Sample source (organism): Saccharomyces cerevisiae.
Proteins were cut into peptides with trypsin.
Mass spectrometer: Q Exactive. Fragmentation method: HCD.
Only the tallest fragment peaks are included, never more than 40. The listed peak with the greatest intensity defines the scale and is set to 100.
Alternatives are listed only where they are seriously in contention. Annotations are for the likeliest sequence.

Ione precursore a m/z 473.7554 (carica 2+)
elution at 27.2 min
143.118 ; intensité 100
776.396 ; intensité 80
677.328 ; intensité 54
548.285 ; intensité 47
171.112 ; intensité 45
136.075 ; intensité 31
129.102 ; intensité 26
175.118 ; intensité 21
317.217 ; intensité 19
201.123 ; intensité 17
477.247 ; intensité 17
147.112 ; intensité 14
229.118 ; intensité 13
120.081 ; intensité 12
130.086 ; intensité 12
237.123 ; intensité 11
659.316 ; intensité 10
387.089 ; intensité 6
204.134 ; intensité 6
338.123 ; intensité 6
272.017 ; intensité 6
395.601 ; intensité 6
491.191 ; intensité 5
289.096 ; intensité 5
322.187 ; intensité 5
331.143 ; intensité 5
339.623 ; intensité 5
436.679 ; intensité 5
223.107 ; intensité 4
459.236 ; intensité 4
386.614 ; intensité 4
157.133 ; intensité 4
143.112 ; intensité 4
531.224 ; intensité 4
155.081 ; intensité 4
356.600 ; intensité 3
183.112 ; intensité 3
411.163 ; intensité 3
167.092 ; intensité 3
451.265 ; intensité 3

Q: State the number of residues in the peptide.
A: It has 9 residues.

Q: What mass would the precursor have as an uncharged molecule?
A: 945.496 Da, obtained as 2 × (m/z − 1.00728).

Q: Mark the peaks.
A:
y1-H2O 129.10
y1-NH3 130.09
a2 143.12
y1 147.11
b2 171.11
int VE-CO 201.12
int VE 229.12
int AC(cam)G 289.10
y3 317.22
int C(cam)GL 331.14
y4-H2O 459.24
y4 477.25
y5 548.29
y6-H2O 659.32
y6 677.33
y7 776.40

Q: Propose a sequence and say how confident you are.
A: AVVEAC(cam)GLK (high)

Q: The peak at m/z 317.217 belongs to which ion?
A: The ion y3 gives the peak at m/z 317.217; it corresponds to the last 3 residues (GLK), charge 1+.

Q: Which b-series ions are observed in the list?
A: b2.

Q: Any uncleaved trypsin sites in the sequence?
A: Missed sites: 0.